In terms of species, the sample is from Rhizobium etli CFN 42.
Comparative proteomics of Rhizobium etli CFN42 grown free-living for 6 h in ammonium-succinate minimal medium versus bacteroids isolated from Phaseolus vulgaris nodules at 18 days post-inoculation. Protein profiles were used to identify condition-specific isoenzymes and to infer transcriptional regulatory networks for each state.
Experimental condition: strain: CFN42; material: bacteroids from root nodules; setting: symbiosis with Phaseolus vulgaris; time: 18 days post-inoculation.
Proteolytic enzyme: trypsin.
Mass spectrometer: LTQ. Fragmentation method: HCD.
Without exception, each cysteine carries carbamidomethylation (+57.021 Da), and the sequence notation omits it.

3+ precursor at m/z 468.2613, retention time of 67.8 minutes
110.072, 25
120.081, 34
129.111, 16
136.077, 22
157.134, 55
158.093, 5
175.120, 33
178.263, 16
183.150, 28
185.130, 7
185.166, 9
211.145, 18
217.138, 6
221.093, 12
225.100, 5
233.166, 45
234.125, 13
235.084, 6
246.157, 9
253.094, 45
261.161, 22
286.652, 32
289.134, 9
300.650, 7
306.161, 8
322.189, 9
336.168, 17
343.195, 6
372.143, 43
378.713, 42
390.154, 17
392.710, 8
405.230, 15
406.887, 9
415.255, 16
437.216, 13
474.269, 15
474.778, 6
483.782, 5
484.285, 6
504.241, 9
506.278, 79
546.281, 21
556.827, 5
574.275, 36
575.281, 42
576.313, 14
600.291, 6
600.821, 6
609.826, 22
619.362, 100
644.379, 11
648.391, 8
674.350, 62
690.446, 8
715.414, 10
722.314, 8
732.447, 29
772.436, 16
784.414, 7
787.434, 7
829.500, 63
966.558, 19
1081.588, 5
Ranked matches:
1) AIHDHPLITVMR, probability 99%
Mods: none
Molecular formula: C62H103N19O16S
Matched intensity: 58%
Bonds covered: 10 of 11
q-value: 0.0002
Protein: Methylenetetrahydrofolate--tRNA-(uracil-5-)-methyltransferase TrmFO (trmFO, Q2K957)
Protein positions: 114-125
Organism: Rhizobium etli
Assignments: y5 (619.36), y4 (506.28), y7 (829.50), a2 (157.13), HD internal (253.09), b5 (574.28), y1 (175.12), y6 (732.45), PL-CO internal (183.15), immonium H (110.07), y10++ (609.83), a5 (546.28), y8 (966.56), PL internal (211.15), HDH internal (390.15), b6++ (336.17), y7++ (415.26), y3 (405.23), b4 (437.22), y6-NH3 (715.41), b3 (322.19), y2-NH3 (289.13), y10+++ (406.89), b7++ (392.71), y2 (306.16), b7 (784.41), b2 (185.13), y10-H2O++ (600.82), y8-H2O++ (474.78), y8++ 13C (484.29), y8++ (483.78), HD-CO internal (225.10), y9 (1081.59), y1-NH3 (158.09)